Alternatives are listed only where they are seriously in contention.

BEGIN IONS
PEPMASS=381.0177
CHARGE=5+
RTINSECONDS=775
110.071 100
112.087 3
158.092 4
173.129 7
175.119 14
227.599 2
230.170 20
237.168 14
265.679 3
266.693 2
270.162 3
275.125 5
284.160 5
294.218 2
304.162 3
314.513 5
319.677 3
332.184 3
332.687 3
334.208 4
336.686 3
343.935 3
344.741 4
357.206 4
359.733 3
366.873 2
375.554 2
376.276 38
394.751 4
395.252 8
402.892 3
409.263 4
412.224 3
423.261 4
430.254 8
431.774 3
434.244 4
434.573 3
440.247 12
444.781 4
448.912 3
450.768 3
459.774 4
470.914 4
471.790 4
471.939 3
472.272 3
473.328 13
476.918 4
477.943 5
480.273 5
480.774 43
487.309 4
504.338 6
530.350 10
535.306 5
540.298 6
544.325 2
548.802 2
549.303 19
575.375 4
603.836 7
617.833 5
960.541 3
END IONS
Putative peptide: (+229.16)-K(+229.16)EEDHHHGPK(+229.16)
Confidence: 0.99
Modified residues: a TMT 6/10/11-plex tag on the N-terminus, a TMT 6/10/11-plex tag on K1 and a TMT 6/10/11-plex tag on K10; Chemical formula: C75[13C]12H136N21[15N]3O23; Matched intensity: 62%; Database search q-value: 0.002; Measured neutral mass: 1900.052 Da; Termini: one end was not made by the enzyme
Peaks accounted for:
110.071  Imm-H
230.170  intact tag
237.168  y2 2+
265.679  y3 2+
275.125  int HH
294.218  b1 2+
314.513  y6 3+
334.208  y4 2+
376.276  y1
412.224  b6 3+
423.261  b3 2+
473.328  y2
476.918  b8 3+
480.774  b4 2+
530.350  y3
540.298  b5-H2O 2+
549.303  b5 2+
617.833  b6 2+
960.541  b4

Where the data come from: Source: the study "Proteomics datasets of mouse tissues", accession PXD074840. In terms of species, the sample is from Mus musculus. Conditions of this sample: strain: C57BL/6N; sex: male and female mixed in TMT set. The digest was prepared with trypsin. Spectra from Orbitrap Exploris 240, fragmentation method HCD.